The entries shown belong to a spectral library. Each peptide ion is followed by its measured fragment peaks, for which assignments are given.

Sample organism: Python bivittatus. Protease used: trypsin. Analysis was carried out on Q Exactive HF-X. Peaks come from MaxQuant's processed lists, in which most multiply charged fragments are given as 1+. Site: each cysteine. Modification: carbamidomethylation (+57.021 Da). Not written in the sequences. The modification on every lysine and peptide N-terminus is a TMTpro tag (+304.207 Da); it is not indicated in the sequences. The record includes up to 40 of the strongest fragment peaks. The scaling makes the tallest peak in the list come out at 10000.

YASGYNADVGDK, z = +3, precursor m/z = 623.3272
683.369 ... 10000 b(4)
136.076 ... 9776 Imm-Y
846.432 ... 4768 b(5)
451.320 ... 4523 y(1)
468.278 ... 3487 b(1)
539.315 ... 3100 b(2)
626.347 ... 3010 b(3)
665.358 ... 2516 b(4)-18
566.347 ... 2259 y(2)
818.438 ... 2252 a(5)
1031.512 ... 1739 b(7)
608.336 ... 1735 b(3)-18
1146.539 ... 1713 b(8)
186.087 ... 1668 int. NA
722.437 ... 1625 y(4)
960.474 ... 1465 b(6)
305.214 ... 1449 tag ion
278.114 ... 1405 int. YN
230.170 ... 1269
187.108 ... 1187
193.097 ... 1146 int. GY-28
440.283 ... 1033 a(1)
837.464 ... 929 y(5)
301.114 ... 825 int. NAD
388.288 ... 704
548.373 ... 553
158.092 ... 513 int. NA-28
221.092 ... 501 int. GY
233.180 ... 493
169.061 ... 490
1129.514 ... 446 b(8)-17
141.066 ... 387
119.049 ... 386
598.353 ... 378 a(3)
284.088 ... 374
335.135 ... 374 int. GYN
304.129 ... 359
276.216 ... 342
943.449 ... 337 b(6)-17
546.359 ... 335
Confidence: 0.99

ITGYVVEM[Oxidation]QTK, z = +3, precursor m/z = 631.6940
739.432 ... 10000 b(4)
838.500 ... 8984 b(5)
288.203 ... 5732
451.320 ... 4980 y(1)
552.368 ... 4636 y(2)
576.368 ... 3508 b(3)
136.076 ... 2551 Imm-Y
711.437 ... 2426 a(4)
937.569 ... 2291 b(6)
418.299 ... 1978 b(1)
175.119 ... 1855
680.427 ... 1805 y(3)
663.400 ... 1558 y(3)-17
259.075 ... 1410 int. EM[Oxidation]-18
417.221 ... 1361
810.505 ... 1168 a(5)
763.464 ... 1064 y(4)-64
305.215 ... 1051 tag ion
195.077 ... 1023
662.417 ... 1006 y(3)-18
1066.611 ... 909 b(7)
276.101 ... 880 int. M[Oxidation]Q
519.347 ... 831 b(2)
229.118 ... 712 int. VE
827.462 ... 690 y(4)
230.170 ... 688
892.508 ... 683 y(5)-64
165.069 ... 674
213.087 ... 667
2236.070 ... 655
277.085 ... 649 int. EM[Oxidation]
2079.945 ... 639
167.082 ... 624
212.103 ... 556
874.496 ... 555
390.304 ... 549 a(1)
857.469 ... 547
792.424 ... 504
388.288 ... 497
233.180 ... 470
Confidence: 0.99

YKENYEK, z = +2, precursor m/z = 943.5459
1886.082 ... 10000 parent
1729.962 ... 5752
1724.946 ... 3882
230.170 ... 849
1711.939 ... 817
1435.770 ... 774 b(6)
451.320 ... 704 y(1)
1868.062 ... 556
1581.877 ... 553
305.214 ... 518 tag ion
1029.622 ... 515 b(3)
1707.925 ... 476
1418.813 ... 456 y(6)
1143.664 ... 456 b(4)
857.469 ... 439 y(4)
900.580 ... 418 b(2)
1653.911 ... 396
233.180 ... 395
1656.922 ... 387
1306.729 ... 378 b(5)
1311.733 ... 364
986.510 ... 325 y(5)
468.278 ... 300 b(1)
580.362 ... 292 y(2)
743.424 ... 275 y(3)
1500.799 ... 270
1279.645 ... 248
388.288 ... 239
1262.695 ... 214
1492.773 ... 193
1753.942 ... 190
1278.738 ... 184 a(5)
1453.785 ... 182
1421.739 ... 164
1150.602 ... 163
1275.633 ... 163
1518.829 ... 158
232.177 ... 156
1565.809 ... 155
1425.757 ... 139
Confidence: 0.99

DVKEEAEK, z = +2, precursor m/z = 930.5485
1860.085 ... 10000 parent
1703.968 ... 4622
1698.951 ... 2878
1440.855 ... 825 y(7)
1409.775 ... 605 b(7)
230.170 ... 568
913.579 ... 539
659.441 ... 535
451.320 ... 517 y(1)
1685.949 ... 516
1209.696 ... 497 b(5)
1630.926 ... 426
1280.730 ... 413 b(6)
420.241 ... 404 b(1)
1555.882 ... 403
1080.654 ... 369 b(4)
1842.077 ... 361
951.612 ... 357 b(3)
1751.841 ... 324
651.400 ... 302 y(3)
1681.934 ... 299
233.180 ... 299
305.214 ... 298 tag ion
1341.786 ... 271 y(6)
1627.914 ... 270
1284.733 ... 267
909.483 ... 230 y(5)
780.442 ... 211 y(4)
580.363 ... 200 y(2)
531.383 ... 178
1253.654 ... 177
1731.959 ... 175
418.298 ... 163
1685.710 ... 154
519.309 ... 151 b(2)
1794.904 ... 136
272.171 ... 135
1249.638 ... 121
1427.787 ... 117
388.287 ... 114
Confidence: 0.99

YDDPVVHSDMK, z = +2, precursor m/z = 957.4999
1914.993 ... 10000
698.332 ... 8721 b(3)
1758.873 ... 7744
1216.668 ... 6650 y(8)
921.478 ... 4705 y(5)
582.360 ... 2678 y(2)
784.418 ... 2617 y(4)
894.451 ... 2396 b(5)
583.305 ... 2384 b(2)
1061.550 ... 2253
1020.545 ... 1698 y(6)
994.524 ... 1639
451.320 ... 1572 y(1)
230.170 ... 1567
993.521 ... 1270 b(6)
1130.581 ... 1211 b(7)
1741.855 ... 1105
697.386 ... 1053 y(3)
1333.637 ... 1027
468.278 ... 1002 b(1)
305.214 ... 968 tag ion
1331.691 ... 845 y(9)
766.357 ... 780
1754.858 ... 762
1685.831 ... 689
1896.982 ... 622
1198.657 ... 569 y(8)-18
440.282 ... 513 a(1)
795.382 ... 499 b(4)
635.315 ... 488 int. PVVHSD
867.462 ... 417
1446.720 ... 380 y(10)
866.461 ... 331 a(5)
1102.584 ... 278 y(7)-17
1464.681 ... 270
110.072 ... 247 Imm-H
626.347 ... 245
1044.530 ... 238
388.288 ... 234
912.459 ... 223
Confidence: 0.99